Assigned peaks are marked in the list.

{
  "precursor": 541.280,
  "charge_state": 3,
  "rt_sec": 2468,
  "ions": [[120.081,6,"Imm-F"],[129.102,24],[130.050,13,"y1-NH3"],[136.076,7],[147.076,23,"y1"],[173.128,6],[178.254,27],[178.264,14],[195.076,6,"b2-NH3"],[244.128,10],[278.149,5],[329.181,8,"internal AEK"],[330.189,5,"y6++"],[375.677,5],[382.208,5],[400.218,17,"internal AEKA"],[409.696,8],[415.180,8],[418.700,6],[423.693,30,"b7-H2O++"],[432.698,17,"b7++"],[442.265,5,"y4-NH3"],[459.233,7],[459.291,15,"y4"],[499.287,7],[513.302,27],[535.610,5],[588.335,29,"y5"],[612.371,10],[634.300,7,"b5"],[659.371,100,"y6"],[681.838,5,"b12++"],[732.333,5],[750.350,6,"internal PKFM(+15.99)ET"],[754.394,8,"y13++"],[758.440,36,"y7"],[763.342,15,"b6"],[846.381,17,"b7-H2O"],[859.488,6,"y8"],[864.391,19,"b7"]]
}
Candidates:
#1 NPKFM(+15.99)ETVAEKALQ: 99%
Modified residues: oxidation on M5
Formula: C71H116N18O23S
Explained intensity: 68%
Cleavages seen: 9 of 13
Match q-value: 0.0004
Observed mass: 1620.818 Da

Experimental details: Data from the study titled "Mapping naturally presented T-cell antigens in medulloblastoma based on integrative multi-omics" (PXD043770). organism=Homo sapiens. Experimental condition: material: brain tumor tissue; clinical group: medulloblastoma; extract: HLA class II immunoprecipitation (Tü39 and L243). Prep note: protease digestion skipped. The instrument in this experiment was Orbitrap Fusion Lumos; ions were fragmented by HCD.